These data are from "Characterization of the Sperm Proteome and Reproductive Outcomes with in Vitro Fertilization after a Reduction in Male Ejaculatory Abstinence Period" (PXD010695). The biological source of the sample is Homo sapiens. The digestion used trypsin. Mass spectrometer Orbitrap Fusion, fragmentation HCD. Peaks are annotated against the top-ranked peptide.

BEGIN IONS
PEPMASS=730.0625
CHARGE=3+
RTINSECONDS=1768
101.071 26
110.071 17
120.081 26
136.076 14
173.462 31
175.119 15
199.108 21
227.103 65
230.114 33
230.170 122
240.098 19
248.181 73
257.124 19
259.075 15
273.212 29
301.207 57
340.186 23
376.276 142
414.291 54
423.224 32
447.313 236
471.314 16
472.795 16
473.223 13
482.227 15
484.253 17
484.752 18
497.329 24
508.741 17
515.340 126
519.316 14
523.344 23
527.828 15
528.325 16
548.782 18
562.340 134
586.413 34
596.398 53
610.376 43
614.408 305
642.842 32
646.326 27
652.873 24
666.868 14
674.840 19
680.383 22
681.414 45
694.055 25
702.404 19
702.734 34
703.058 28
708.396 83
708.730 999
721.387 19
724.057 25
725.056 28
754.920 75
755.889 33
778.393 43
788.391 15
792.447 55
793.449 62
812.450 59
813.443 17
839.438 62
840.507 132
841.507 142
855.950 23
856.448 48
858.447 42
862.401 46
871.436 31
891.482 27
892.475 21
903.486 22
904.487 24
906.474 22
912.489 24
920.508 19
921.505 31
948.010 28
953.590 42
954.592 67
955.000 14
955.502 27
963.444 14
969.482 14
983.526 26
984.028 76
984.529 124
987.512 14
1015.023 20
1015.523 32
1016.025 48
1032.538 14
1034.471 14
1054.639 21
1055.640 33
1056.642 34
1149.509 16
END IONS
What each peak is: nothing assigned
Ranking: no peptide assigned